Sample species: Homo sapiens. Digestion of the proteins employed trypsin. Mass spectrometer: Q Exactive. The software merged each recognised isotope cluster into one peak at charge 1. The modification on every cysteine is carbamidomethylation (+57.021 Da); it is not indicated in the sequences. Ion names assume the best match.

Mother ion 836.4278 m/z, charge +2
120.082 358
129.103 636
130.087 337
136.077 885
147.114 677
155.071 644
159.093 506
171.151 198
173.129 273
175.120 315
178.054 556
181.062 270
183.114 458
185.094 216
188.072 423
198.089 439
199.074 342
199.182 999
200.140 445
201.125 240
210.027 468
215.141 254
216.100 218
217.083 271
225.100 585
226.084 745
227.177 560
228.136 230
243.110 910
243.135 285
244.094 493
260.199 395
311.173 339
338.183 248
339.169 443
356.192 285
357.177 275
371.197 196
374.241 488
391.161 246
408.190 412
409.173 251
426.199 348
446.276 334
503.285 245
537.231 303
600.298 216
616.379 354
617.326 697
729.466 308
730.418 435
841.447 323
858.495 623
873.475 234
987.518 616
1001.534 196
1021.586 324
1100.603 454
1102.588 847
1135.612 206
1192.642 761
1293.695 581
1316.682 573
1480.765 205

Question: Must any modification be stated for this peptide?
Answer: None to report.

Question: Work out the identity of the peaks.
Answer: {"y1-H2O": 129.10, "y1-NH3": 130.09, "y1": 147.11, "b2-H2O": 225.10, "b2-NH3": 226.08, "b2": 243.11, "y2": 260.20, "b3-H2O": 338.18, "b3-NH3": 339.17, "b3": 356.19, "int LNE": 357.18, "int LEQ": 371.20, "y3": 374.24, "b4-NH3": 426.20, "y4": 503.29, "y5-NH3": 600.30, "y5": 617.33, "y6": 730.42, "y7-NH3": 841.45, "y8": 987.52, "y9": 1100.60, "y11": 1316.68}

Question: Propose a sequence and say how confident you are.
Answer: QNLSELEQLNENLK (confident)

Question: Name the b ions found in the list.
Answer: b2 and b3.

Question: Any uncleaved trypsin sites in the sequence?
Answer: Missed cleavages: none.

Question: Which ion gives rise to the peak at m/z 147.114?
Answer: The ion observed at m/z 147.114 is y1. It represents the last residue (K), charge 1+.